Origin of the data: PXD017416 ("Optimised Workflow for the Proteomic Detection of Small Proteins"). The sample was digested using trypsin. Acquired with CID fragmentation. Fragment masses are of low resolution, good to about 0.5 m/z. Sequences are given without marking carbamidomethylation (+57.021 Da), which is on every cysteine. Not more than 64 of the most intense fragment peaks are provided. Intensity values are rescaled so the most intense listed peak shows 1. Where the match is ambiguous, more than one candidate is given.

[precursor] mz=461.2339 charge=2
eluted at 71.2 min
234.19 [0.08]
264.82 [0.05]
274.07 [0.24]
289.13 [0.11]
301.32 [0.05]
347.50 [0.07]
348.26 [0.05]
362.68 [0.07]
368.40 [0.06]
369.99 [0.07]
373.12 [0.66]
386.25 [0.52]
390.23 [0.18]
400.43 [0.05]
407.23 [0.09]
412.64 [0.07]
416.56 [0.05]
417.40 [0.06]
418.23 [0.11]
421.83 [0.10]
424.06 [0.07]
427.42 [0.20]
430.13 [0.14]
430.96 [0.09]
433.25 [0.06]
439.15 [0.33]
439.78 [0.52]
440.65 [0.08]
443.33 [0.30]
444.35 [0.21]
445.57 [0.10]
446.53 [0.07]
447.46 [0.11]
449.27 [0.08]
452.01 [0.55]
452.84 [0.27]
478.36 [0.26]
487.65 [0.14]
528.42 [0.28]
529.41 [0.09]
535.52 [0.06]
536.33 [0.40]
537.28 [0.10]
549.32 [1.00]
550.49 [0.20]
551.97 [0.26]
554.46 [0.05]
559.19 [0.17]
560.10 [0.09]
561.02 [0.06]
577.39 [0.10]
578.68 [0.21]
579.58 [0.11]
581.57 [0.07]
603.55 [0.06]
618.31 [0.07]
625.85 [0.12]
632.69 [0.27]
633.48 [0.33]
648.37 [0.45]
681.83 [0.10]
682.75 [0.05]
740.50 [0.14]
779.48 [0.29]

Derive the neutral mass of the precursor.
Applying (m/z − 1.00728) × 2 yields 920.453 Da.

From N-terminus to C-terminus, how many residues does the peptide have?
Number of residues: 7.

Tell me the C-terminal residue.
That is arginine (R).

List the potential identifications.
[+43.0058]-VMVYPNR, 90%

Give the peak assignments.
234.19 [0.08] [?]
264.82 [0.05] [?]
274.07 [0.24] [b2]
289.13 [0.11] [y2]
301.32 [0.05] [?]
347.50 [0.07] [?]
348.26 [0.05] [?]
362.68 [0.07] [?]
368.40 [0.06] [?]
369.99 [0.07] [?]
373.12 [0.66] [b3]
386.25 [0.52] [y3]
390.23 [0.18] [y6^2]
400.43 [0.05] [?]
407.23 [0.09] [?]
412.64 [0.07] [?]
416.56 [0.05] [?]
417.40 [0.06] [?]
418.23 [0.11] [?]
421.83 [0.10] [?]
424.06 [0.07] [?]
427.42 [0.20] [?]
430.13 [0.14] [?]
430.96 [0.09] [?]
433.25 [0.06] [?]
439.15 [0.33] [?]
439.78 [0.52] [?]
440.65 [0.08] [?]
443.33 [0.30] [?]
444.35 [0.21] [?]
445.57 [0.10] [?]
446.53 [0.07] [?]
447.46 [0.11] [?]
449.27 [0.08] [?]
452.01 [0.55] [precursor-H2O^2]
452.84 [0.27] [?]
478.36 [0.26] [?]
487.65 [0.14] [?]
528.42 [0.28] [?]
529.41 [0.09] [?]
535.52 [0.06] [?]
536.33 [0.40] [b4]
537.28 [0.10] [b4 iso1]
549.32 [1.00] [y4]
550.49 [0.20] [y4 iso1]
551.97 [0.26] [?]
554.46 [0.05] [?]
559.19 [0.17] [?]
560.10 [0.09] [?]
561.02 [0.06] [?]
577.39 [0.10] [?]
578.68 [0.21] [?]
579.58 [0.11] [?]
581.57 [0.07] [?]
603.55 [0.06] [?]
618.31 [0.07] [?]
625.85 [0.12] [?]
632.69 [0.27] [?]
633.48 [0.33] [b5]
648.37 [0.45] [y5]
681.83 [0.10] [?]
682.75 [0.05] [?]
740.50 [0.14] [?]
779.48 [0.29] [y6]